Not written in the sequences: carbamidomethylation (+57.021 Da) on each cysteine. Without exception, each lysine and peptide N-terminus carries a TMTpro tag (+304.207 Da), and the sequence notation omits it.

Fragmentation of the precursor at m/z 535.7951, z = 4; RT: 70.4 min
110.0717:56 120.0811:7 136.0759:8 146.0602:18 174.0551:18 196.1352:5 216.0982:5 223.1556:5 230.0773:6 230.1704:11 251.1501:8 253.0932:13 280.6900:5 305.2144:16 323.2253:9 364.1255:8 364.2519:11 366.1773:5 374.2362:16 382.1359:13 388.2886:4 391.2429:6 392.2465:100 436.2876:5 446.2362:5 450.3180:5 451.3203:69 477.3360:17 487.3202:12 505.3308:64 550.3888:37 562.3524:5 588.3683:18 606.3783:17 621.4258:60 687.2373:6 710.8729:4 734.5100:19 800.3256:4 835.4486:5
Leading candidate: SLTNDW[+3.9949]EDHLAVK
ID confidence: probable
Not ruled out: -
Chemical formula: C82[13C]14H152N20[15N]4O30; Precursor mass error: +2.6 ppm; Share of listed intensity explained: 81%; Bonds covered: 10 of 12; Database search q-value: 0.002; Observed mass: 2139.151 Da; Order not shown by the fragments: W6-D8
Ion assignments:
110.0717 56 imm H
120.0811 7 ?
136.0759 8 ?
146.0602 18 ?
174.0551 18 ?
196.1352 5 ?
216.0982 5 TN internal
223.1556 5 HL-CO internal
230.0773 6 ND internal
230.1704 11 ?
251.1501 8 HL internal
253.0932 13 DH internal
280.6900 5 ?
305.2144 16 whole tag
323.2253 9 ?
364.1255 8 EDH-H2O internal
364.2519 11 a1
366.1773 5 DHL internal
374.2362 16 ?
382.1359 13 EDH internal
388.2886 4 ?
391.2429 6 ?
392.2465 100 b1
436.2876 5 y5²⁺
446.2362 5 ?
450.3180 5 ?
451.3203 69 y1
477.3360 17 a2
487.3202 12 b2-H2O
505.3308 64 b2
550.3888 37 y2
562.3524 5 ?
588.3683 18 b3-H2O
606.3783 17 b3
621.4258 60 y3
687.2373 6 ?
710.8729 4 y9²⁺
734.5100 19 y4
800.3256 4 ?
835.4486 5 b5

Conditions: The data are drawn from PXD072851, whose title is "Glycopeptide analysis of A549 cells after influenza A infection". Conditions of this sample: organism: Homo sapiens; influenza A virus; strain: A549; material: cells; fraction: F14. Proteins were cut into peptides with trypsin. Peptides were fragmented with HCD.